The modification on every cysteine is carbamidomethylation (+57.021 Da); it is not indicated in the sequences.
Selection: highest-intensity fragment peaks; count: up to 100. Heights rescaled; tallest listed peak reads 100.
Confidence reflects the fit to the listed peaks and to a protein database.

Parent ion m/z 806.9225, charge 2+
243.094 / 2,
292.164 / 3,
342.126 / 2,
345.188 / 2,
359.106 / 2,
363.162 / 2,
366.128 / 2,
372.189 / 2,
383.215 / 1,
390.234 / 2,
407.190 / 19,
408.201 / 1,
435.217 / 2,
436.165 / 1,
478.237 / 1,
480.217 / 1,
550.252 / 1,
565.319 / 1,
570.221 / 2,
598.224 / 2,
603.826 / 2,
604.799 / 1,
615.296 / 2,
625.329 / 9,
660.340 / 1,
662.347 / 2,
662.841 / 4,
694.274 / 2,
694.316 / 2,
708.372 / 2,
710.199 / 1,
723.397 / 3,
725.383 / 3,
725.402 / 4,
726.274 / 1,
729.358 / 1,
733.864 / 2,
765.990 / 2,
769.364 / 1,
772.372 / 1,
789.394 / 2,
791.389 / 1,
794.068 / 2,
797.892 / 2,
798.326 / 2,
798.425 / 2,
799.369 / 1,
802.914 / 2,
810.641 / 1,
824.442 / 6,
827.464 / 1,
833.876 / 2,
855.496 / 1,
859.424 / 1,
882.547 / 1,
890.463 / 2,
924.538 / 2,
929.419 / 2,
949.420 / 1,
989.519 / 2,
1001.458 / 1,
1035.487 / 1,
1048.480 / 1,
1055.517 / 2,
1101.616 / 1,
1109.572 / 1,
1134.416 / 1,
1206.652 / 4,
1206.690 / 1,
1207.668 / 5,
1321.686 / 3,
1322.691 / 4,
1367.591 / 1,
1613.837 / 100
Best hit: YKDPWVTVFSDKK, 0.99
PTMs: none
Theoretical neutral mass: 1611.8297 Da
Precursor error: +0.5 ppm
Explained intensity: 21%
Backbone bonds with an ion: 9 of 12
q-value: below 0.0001
Measured neutral mass: 1611.830 Da
Residues whose order the peaks leave open: W5-V6, F9-S10, D11-K12
Identified fragments:
407.190: b3
824.442: y7
1206.652: y10
1322.691: y11 isotope
725.383: y12^2+
723.397: y6
292.164: b2
1321.686: y11
789.394: b6
989.519: b8
798.425: parent-NH3^2+
390.234: y3
603.826: y10^2+
733.864: b12^2+
772.372: b6-NH3
1109.572: y9

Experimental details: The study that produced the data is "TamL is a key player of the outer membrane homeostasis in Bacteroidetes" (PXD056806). The sample was obtained from Flavobacterium johnsoniae. The proteins had been digested by trypsin. Acquired on timsTOF Pro.